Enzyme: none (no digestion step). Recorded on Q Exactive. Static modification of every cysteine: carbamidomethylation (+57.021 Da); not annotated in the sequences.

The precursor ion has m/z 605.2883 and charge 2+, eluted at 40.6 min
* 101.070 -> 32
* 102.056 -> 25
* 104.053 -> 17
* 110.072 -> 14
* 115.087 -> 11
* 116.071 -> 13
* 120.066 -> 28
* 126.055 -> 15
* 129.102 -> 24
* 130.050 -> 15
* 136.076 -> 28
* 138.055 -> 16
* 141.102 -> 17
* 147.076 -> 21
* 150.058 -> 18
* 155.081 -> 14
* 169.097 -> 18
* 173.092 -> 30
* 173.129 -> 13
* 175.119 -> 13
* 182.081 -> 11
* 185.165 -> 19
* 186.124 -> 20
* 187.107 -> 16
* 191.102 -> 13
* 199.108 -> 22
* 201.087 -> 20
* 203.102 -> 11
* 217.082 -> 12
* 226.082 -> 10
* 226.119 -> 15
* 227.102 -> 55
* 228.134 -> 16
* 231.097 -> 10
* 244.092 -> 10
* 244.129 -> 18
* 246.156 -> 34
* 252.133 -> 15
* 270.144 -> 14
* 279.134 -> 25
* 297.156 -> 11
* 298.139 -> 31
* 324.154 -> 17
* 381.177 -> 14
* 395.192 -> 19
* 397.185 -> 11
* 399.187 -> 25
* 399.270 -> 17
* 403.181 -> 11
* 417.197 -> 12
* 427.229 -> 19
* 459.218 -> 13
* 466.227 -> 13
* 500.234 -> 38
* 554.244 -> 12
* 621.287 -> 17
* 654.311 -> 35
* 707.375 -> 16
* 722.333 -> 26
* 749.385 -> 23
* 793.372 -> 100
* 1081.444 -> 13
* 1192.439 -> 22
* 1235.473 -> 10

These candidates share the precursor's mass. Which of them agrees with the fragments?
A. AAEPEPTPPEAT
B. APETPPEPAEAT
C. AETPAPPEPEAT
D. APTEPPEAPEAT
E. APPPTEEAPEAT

The answer is D. Number of matched b and y ions: 4 for A, 6 for B, 6 for C, 8 for D and 6 for E.

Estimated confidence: 0.90
Ions assigned: 120.066 (y1); 191.102 (y2); 417.197 (y4); 169.097 (b2); 270.144 (b3); 399.187 (b4); 722.333 (b7); 793.372 (b8); 102.056 (y1-H2O); 173.092 (y2-H2O); 252.133 (b3-H2O); 381.177 (b4-H2O); 141.102 (a2); 298.139 (internal-PEA); 324.154 (internal-EPP); 395.192 (internal-PPEA); 621.287 (internal-PPEAPE)